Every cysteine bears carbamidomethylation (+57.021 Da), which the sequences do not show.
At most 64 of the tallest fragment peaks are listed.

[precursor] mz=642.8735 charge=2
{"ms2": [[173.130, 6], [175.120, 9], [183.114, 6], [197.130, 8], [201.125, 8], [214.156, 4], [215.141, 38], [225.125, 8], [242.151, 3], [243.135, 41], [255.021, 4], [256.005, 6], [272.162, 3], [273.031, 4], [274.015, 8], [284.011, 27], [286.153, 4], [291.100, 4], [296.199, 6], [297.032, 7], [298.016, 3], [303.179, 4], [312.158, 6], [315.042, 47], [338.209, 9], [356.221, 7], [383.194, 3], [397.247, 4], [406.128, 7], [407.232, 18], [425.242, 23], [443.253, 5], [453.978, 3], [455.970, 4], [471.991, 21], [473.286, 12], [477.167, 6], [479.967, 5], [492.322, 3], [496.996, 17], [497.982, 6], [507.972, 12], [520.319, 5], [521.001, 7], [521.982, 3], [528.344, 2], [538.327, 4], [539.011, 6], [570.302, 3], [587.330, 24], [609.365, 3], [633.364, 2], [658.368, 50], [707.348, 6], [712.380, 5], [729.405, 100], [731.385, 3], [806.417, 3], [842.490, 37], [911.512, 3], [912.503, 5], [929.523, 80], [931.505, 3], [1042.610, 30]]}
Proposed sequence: Q[Deamidated]LLSLAANGIQR, 0.99
PTMs: deamidation on Q1; Calculated monoisotopic mass: 1283.7197 Da; Error: +9.9 ppm; Explained intensity: 66%; Bonds covered: 9 of 11; From protein: Nucleoporin p58/p45 (NUP58, Q9BVL2); Protein's organism: Homo sapiens; Neutral mass: 1283.732 Da
Explained peaks: {"LS-CO internal": 173.13, "y(1)": 175.12, "LS-H2O internal": 183.11, "LS internal": 201.13, "IQ-CO internal": 214.16, "a(2)": 215.14, "b(2)-H2O": 225.13, "IQ internal": 242.15, "b(2)": 243.14, "SLA internal": 272.16, "y(2)-NH3": 286.15, "y(2)": 303.18, "b(3)-H2O": 338.21, "b(3)": 356.22, "b(4)-H2O": 425.24, "b(4)": 443.25, "y(4)": 473.29, "b(5)-H2O": 538.33, "y(5)-NH3": 570.30, "y(5)": 587.33, "b(6)-H2O": 609.37, "y(6)": 658.37, "y(7)-NH3": 712.38, "y(7)": 729.41, "y(8)": 842.49, "y(9)-H2O": 911.51, "y(9)-NH3": 912.50, "y(9)": 929.52, "y(10)": 1042.61}

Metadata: Sample source (organism): Homo sapiens. The enzyme used for digestion was trypsin. The technique used to fragment the peptides was HCD.